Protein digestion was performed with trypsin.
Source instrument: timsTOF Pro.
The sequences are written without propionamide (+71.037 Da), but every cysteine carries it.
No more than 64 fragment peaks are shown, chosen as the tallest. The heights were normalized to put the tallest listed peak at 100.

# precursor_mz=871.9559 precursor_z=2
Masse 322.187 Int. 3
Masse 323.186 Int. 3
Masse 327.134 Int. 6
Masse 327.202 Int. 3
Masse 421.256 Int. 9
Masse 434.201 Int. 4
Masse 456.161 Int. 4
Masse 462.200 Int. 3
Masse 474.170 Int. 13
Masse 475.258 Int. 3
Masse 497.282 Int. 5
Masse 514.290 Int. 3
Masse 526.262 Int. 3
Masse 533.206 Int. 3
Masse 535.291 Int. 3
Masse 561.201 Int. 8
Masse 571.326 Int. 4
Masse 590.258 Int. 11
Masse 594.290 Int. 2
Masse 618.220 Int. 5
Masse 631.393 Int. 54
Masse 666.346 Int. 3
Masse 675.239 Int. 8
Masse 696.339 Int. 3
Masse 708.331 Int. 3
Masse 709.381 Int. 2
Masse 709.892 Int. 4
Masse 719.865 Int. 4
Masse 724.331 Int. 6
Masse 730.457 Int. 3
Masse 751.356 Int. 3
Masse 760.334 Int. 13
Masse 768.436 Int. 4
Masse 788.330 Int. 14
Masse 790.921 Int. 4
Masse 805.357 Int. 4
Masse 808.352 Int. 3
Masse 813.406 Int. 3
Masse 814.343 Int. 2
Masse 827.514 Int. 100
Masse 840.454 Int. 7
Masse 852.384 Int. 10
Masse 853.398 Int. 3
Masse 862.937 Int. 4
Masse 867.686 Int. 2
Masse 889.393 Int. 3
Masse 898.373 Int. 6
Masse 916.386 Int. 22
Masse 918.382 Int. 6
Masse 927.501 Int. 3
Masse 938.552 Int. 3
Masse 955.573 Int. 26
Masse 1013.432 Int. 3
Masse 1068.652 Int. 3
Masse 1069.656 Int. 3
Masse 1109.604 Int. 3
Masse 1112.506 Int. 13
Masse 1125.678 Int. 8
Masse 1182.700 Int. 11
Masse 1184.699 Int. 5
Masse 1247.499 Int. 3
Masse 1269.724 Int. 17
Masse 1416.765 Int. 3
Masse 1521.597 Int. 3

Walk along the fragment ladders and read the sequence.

Neutral precursor mass: 1741.897 Da, from m/z 871.9559 at charge 2+.

Series: y; read from: C-terminus; start: water plus a proton (19.018):
y2 322.187: +303.169 = a gap, perhaps F + R
y3 421.256: +99.069 = V
y5 631.393: +210.137 = a gap, perhaps L/I + P
y6 730.457: +99.064 = V
y7 827.514: +97.057 = P
y8 955.573: +128.059 = Q
y9 1068.652: +113.079 = L/I
y10 1125.678: +57.026 = G
y11 1182.700: +57.022 = G
y12 1269.724: +87.024 = S
y13 1416.765: +147.041 = M(+15.99)
From: last y ion; to: whole peptide (MH+); difference: 326.14 = a mass that would fit Y + Y

For the b series, read from the N-terminus and start from a proton (1.007):
b2 327.134: +326.127 = a mass that would fit Y + Y
b3 474.170: +147.036 = M(+15.99)
b4 561.201: +87.031 = S
b5 618.220: +57.019 = G
b6 675.239: +57.019 = G
b7 788.330: +113.091 = L/I
b8 916.386: +128.056 = Q
b9 1013.432: +97.046 = P
b10 1112.506: +99.074 = V

From these steps alone: {326.127}M(ox)SGGLQPV{210.137}V{303.169}. Any L could be I.

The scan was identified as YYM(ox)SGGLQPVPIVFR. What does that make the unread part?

Gap 326.127 -> YY (326.127)
Gap 210.137 -> PI (210.137)
Gap 303.169 -> FR (303.170)
Total: 1741.886 Da calculated, 1741.897 Da from the precursor.

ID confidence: high, 99%
What each peak is: y2 at 322.187, y3 at 421.256, y5 at 631.393, y6 at 730.457, y7 at 827.514, y8 at 955.573, y9 at 1068.652, y10 at 1125.678, y11 at 1182.700, y12 at 1269.724, y13 at 1416.765, b2 at 327.134, b3 at 474.170, b4 at 561.201, b5 at 618.220, b6 at 675.239, b7 at 788.330, b8 at 916.386, b9 at 1013.432, b10 at 1112.506, y8-NH3 at 938.552, b3-H2O at 456.161, b7-CH4SO at 724.331, b8-CH4SO at 852.384, b8-H2O at 898.373, a4 at 533.206, a7 at 760.334, parent-H2O(2+) at 862.937, y9 iso1 at 1069.656